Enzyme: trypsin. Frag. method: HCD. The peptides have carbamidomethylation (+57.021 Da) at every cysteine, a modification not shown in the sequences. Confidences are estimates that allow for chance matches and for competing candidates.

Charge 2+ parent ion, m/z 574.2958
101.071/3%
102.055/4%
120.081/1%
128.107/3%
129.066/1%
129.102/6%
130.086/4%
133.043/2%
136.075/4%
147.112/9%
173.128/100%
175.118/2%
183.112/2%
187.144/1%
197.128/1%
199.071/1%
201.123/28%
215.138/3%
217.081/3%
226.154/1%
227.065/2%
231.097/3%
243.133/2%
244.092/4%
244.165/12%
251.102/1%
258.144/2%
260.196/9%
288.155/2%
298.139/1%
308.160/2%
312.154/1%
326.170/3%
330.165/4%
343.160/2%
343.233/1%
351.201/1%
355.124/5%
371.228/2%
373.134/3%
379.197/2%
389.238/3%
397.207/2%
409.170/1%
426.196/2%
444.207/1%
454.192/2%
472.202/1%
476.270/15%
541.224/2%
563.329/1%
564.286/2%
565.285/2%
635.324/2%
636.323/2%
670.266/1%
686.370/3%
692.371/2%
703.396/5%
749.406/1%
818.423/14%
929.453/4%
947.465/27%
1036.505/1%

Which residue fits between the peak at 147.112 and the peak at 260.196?
The spacing of 113.084 matches leucine or isoleucine (L/I), whose residue mass is 113.084.

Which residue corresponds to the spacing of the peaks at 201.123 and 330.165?
With a residue mass of 129.043, glutamate (E) matches the gap of 129.042.

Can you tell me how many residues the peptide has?
It contains 10 residues.

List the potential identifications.
1) SLEDQVSELK 99%

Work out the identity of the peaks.
147.112 -> y1 | 260.196 -> y2 | 389.238 -> y3 | 476.270 -> y4 | 703.396 -> y6 | 818.423 -> y7 | 947.465 -> y8 | 201.123 -> b2 | 330.165 -> b3 | 129.102 -> y1-H2O | 130.086 -> y1-NH3 | 371.228 -> y3-H2O | 686.370 -> y6-NH3 | 929.453 -> y8-H2O | 183.112 -> b2-H2O | 312.154 -> b3-H2O | 173.128 -> a2 | 565.285 -> parent-H2O^2 | 199.071 -> internal-SE-H2O | 215.138 -> internal-LE-CO | 217.081 -> internal-SE | 243.133 -> internal-LE | 244.092 -> internal-DQ | 343.160 -> internal-DQV | 355.124 -> internal-EDQ-H2O | 373.134 -> internal-EDQ | 444.207 -> internal-QVSE | 472.202 -> internal-EDQV | 101.071 -> Q immonium | 102.055 -> E immonium

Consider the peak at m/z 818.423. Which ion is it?
m/z 818.423 is labelled y7, which refers to the last 7 residues (DQVSELK), charge 1+.

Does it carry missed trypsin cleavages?
No missed sites.